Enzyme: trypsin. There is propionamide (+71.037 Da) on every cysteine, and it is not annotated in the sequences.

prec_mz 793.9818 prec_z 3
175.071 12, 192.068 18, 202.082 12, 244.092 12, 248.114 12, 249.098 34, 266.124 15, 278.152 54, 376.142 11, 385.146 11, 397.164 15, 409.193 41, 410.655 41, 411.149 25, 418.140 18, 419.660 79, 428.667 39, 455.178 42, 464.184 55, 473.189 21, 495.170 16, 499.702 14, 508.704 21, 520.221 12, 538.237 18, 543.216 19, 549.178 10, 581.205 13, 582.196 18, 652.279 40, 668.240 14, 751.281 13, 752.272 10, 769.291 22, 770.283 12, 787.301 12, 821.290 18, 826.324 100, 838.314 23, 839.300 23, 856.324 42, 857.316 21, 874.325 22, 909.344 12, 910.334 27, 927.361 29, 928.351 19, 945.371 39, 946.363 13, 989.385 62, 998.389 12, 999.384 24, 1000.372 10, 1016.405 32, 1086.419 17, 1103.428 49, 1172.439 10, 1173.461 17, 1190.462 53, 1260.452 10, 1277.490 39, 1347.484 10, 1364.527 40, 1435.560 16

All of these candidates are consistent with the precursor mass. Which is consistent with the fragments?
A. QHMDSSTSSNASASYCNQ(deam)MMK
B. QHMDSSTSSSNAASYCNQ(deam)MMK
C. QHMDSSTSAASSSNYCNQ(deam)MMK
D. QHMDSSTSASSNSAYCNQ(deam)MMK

Result: C, QHMDSSTSAASSSNYCNQ(deam)MMK. The b and y ions that match come to 10 for A, 10 for B, 19 for C and 13 for D.

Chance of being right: 0.85
Also possible: QHMDSSTSAASSSNYCN(deam)QMMK, probability 0.15
Fragment annotation under the best match: [(826.324, "y6"), (989.385, "y7"), (464.184, "b9-H2O²⁺"), (278.152, "y2"), (1190.462, "b12"), (1103.428, "b11"), (856.324, "b8-H2O"), (409.193, "y3"), (652.279, "y5"), (1364.527, "y11"), (945.371, "b9"), (428.667, "b8-H2O²⁺"), (1277.490, "b13"), (249.098, "b2-NH3"), (1016.405, "b10"), (927.361, "b9-H2O"), (999.384, "b10-NH3"), (769.291, "b7-H2O"), (874.325, "b8"), (857.316, "b8-NH3"), (508.704, "b10²⁺"), (473.189, "b9²⁺"), (928.351, "b9-NH3"), (543.216, "b11-H2O²⁺"), (538.237, "y4"), (418.140, "int. CNQ(deam)"), (582.196, "b5-NH3"), (1086.419, "b11-NH3"), (495.170, "b4-NH3"), (1435.560, "y12"), (397.164, "b3"), (266.124, "b2"), (668.240, "b6-H2O"), (499.702, "b10-H2O²⁺"), (581.205, "b5-H2O"), (244.092, "int. NQ(deam)"), (520.221, "y4-H2O"), (202.082, "int. SN"), (248.114, "b2-H2O"), (175.071, "int. SS"), (998.389, "b10-H2O"), (770.283, "b7-NH3"), (787.301, "b7"), (385.146, "b7-H2O²⁺"), (376.142, "int. SSSN"), (1347.484, "y11-NH3"), (1172.439, "y9-H2O"), (549.178, "int. CNQ(deam)M"), (1260.452, "y10-NH3")]